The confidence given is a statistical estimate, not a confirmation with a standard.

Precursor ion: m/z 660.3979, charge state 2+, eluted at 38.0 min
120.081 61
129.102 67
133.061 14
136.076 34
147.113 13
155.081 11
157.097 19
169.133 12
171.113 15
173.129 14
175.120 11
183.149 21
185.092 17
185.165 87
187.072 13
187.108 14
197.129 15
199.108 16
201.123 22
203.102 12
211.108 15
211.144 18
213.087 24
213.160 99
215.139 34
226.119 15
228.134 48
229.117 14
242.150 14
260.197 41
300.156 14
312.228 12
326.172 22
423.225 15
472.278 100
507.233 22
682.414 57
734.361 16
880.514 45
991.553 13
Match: IVVQPTPLPDLK
P(correct): 0.99
PTMs: none
Calculated mass: 1318.7860 Da
Precursor error: -3.6 ppm
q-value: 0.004
Source protein: RCC1/BLIP-II protein (AA0117_g826, A0A177DVG3)
Position in protein: 523-534
Order not shown by the fragments: I1-V2, P5-T6, P7-L8, P9-D10
Interpreted peaks:
147.113: y1
260.197: y2
472.278: y4
682.414: y6
880.514: y8
213.160: b2
312.228: b3
129.102: y1-H2O
991.553: y9-NH3
185.165: a2
171.113: internal PT-CO
183.149: internal PL-CO
185.092: internal PD-CO
199.108: internal PT
201.123: internal DL-CO
211.144: internal PL
213.087: internal PD
226.119: internal QP
228.134: internal VQ
229.117: internal DL
326.172: internal LPD
423.225: internal PLPD

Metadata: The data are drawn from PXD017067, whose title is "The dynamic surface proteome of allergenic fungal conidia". enzyme=trypsin. Mass spectrometer used: Q Exactive.